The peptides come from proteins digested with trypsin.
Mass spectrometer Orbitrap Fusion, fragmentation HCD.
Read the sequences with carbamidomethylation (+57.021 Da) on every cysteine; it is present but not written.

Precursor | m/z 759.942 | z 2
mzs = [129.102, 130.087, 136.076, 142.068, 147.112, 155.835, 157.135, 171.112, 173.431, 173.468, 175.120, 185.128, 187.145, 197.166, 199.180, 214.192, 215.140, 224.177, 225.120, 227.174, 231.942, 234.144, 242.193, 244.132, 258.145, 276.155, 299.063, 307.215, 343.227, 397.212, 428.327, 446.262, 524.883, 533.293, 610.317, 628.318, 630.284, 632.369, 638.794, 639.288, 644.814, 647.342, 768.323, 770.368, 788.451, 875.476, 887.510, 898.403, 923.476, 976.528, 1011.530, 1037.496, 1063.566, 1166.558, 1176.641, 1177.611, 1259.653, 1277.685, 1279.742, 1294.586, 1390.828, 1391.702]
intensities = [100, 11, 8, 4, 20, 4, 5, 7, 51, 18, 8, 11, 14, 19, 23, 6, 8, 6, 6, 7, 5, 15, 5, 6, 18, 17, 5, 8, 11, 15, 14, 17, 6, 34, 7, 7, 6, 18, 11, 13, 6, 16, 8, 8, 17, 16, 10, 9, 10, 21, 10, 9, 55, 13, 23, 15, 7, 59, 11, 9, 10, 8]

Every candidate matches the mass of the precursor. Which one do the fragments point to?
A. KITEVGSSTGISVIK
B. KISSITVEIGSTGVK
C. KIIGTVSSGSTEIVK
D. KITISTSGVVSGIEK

KITISTSGVVSGIEK, labeled D.

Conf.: 0.99
Labelled peaks: 129.102: y1-18, 130.087: y1-17, 147.112: y1, 214.192: a2, 224.177: b2-18, 258.145: y2-18, 276.155: y2, 343.227: b3, 446.262: y4, 533.293: y5, 632.369: y6, 788.451: b8, 875.476: y9, 887.510: b9, 976.528: y10, 1063.566: y11, 1176.641: y12, 1277.685: y13